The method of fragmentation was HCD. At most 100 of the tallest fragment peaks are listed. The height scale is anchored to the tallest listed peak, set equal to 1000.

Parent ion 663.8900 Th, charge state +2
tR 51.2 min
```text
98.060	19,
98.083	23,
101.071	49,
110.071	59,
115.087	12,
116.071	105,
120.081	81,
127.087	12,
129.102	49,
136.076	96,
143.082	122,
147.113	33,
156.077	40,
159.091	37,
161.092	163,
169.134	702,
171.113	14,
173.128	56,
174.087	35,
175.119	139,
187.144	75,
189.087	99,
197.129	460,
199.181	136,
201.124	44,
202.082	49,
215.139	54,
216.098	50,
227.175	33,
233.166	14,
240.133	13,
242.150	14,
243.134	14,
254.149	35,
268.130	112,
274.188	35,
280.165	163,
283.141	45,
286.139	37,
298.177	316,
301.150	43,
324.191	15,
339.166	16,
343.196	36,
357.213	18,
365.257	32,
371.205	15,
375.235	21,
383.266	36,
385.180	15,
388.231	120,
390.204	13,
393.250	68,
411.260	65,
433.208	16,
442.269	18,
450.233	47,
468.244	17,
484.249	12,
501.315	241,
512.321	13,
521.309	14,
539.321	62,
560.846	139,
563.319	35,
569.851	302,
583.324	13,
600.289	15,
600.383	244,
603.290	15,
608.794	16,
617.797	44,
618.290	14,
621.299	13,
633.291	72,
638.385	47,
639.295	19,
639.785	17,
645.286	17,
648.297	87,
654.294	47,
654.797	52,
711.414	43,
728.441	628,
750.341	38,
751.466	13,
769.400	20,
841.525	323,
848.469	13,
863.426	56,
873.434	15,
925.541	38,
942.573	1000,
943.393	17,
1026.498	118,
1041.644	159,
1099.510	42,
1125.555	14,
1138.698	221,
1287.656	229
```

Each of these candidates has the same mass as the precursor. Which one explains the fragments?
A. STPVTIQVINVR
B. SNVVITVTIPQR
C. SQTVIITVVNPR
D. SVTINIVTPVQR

A; STPVTIQVINVR. b and y ions matched: 13 for A, 4 for B, 2 for C and 2 for D.

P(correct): 99%
Peak identities: Imm-Q 101.071; a2 161.092; int(PV-28) 169.134; int(VT-28) 173.128; y1 175.119; int(TI-28) 187.144; b2 189.087; int(PV) 197.129; int(VT) 201.124; int(TI) 215.139; int(IQ) 242.150; b3-18 268.130; y2 274.188; int(TPV-18) 280.165; b3 286.139; int(TPV) 298.177; int(TIQ) 343.196; y3-17 371.205; y3 388.231; int(PVTI) 411.260; int(VTIQ) 442.269; b5-18 468.244; y4 501.315; y9-18^2 512.321; int(PVTIQ) 539.321; y10-18^2 560.846; y10^2 569.851; y5 600.383; int(PVTIQV) 638.385; y6-17 711.414; y6 728.441; y7 841.525; y8-17 925.541; y8 942.573; y9 1041.644; y10 1138.698